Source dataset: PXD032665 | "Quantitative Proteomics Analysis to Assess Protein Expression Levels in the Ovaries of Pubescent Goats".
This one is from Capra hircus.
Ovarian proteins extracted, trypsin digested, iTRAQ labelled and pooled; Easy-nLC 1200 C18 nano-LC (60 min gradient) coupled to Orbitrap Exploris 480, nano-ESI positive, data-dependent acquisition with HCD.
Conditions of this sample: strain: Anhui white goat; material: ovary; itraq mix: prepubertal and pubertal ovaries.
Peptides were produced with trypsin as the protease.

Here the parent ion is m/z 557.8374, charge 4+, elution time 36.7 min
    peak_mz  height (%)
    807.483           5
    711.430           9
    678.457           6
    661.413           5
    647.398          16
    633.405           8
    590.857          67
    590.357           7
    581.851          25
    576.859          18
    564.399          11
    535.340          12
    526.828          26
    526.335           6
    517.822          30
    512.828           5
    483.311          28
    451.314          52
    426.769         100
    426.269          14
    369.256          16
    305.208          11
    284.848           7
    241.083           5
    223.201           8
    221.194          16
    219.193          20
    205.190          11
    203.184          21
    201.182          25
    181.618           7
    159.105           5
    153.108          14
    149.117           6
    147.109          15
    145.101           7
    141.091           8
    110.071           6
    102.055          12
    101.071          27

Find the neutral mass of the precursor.
2227.320 Da, calculated as (m/z − 1.00728) × 4.

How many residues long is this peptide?
Its length is 11 residues.

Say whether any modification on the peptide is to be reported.
Yes, modified as follows: an iTRAQ 8-plex tag on the N-terminus, an iTRAQ 8-plex tag on K1 and an iTRAQ 8-plex tag on K11.

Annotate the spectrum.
{"y1": 451.314, "y2": 564.399, "y4": 807.483, "b1 2+": 369.256, "b2 2+": 426.769, "b3 2+": 483.311, "b4 2+": 526.828, "b5 2+": 590.857, "b6 2+": 647.398, "b7 2+": 711.430, "y3-NH3": 661.413, "b4-H2O 2+": 517.822, "b5-H2O 2+": 581.851, "imm(Q)": 101.071, "imm(E)": 102.055, "tag ion": 305.208}

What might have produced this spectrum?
{"(itraq8)-K(itraq8)DLSQLQENLK(itraq8)": "99%"}